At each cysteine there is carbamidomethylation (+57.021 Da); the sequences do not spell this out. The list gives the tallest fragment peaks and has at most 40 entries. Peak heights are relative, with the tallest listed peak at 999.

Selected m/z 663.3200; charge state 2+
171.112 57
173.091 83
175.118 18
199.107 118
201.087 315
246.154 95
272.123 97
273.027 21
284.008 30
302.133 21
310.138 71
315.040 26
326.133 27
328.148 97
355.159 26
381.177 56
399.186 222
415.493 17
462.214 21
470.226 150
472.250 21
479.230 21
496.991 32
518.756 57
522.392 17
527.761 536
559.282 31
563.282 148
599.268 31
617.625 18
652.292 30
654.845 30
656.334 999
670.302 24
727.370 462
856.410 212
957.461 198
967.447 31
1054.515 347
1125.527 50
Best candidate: AEAPTEAPSPEAR [0.99]
Mods: none
Formula: C55H88N16O22
Theoretical neutral mass: 1324.6259 Da
Intensity explained: 92%
Cleavages seen: 10 of 12
Observed mass: 1324.625 Da
Assigned peaks:
- 656.33: y6
- 527.76: y10++
- 727.37: y7
- 1054.52: y10
- 201.09: b2
- 399.19: EAPT internal
- 856.41: y8
- 957.46: y9
- 470.23: b5
- 563.28: y11++
- 199.11: PT internal
- 272.12: b3
- 328.15: PTE internal
- 246.15: y2
- 173.09: a2
- 310.14: PTE-H2O internal
- 171.11: PT-CO internal
- 518.76: y10-H2O++
- 559.28: y5
- 599.27: b6
- 652.29: b7-H2O
- 670.30: b7
- 472.25: y4
- 479.23: y9++
- 302.13: TEA internal
- 175.12: y1

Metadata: Biological source: Homo sapiens. Precursor fragmentation: HCD.